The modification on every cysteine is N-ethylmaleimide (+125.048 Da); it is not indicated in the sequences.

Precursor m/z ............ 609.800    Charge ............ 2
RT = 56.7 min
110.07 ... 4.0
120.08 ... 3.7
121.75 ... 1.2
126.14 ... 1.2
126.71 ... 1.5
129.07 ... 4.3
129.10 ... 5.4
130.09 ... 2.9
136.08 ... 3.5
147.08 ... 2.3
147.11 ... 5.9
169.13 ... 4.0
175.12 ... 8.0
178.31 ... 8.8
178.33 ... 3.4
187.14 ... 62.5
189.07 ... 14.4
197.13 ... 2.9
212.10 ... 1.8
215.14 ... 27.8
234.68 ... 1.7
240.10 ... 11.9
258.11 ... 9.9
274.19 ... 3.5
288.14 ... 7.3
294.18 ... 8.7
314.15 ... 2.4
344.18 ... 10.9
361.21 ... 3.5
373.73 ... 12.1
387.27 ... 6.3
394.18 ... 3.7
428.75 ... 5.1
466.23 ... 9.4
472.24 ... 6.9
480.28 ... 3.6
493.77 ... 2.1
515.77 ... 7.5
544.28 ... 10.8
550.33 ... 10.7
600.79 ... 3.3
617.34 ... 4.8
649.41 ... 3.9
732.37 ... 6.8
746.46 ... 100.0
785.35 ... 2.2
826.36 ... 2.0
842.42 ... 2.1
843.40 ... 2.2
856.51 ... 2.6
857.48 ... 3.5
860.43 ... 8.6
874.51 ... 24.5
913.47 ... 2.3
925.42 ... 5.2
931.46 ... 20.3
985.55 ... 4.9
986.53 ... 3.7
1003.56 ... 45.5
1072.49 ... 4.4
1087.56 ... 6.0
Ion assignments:
- y_1, 147.11
- y_2, 294.18
- y_4, 480.28
- y_5, 617.34
- y_6, 732.37
- y_7, 860.43
- y_8, 931.46
- y_8++, 466.23
- y_9++, 515.77
- y_10, 1087.56
- y_10++, 544.28
- b_2, 189.07
- b_3, 288.14
- b_8, 826.36
- b_9, 925.42
- b_10, 1072.49
- y_1-H2O, 129.10
- y_1-NH3, 130.09
- y_7-H2O, 842.42
- y_7-NH3, 843.40
- parent-H2O++, 600.79
- imm(H), 110.07
- imm(F), 120.08
Peptide matches: {"MGVAQDHSVFK": "99%"}
Bonds covered: 10 of 10; Observed mass: 1217.585 Da; Residues whose order the peaks leave open: none

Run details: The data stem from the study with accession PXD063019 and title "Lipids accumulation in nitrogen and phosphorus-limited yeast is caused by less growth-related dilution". Species listed for the study: Yarrowia lipolytica and Rhodotorula toruloides. Sample details: strain: IFO0880; material: cells; method: label-free data-dependent acquisition, Orbitrap Fusion Lumos. The proteins underwent trypsin digestion. Fragmented by HCD.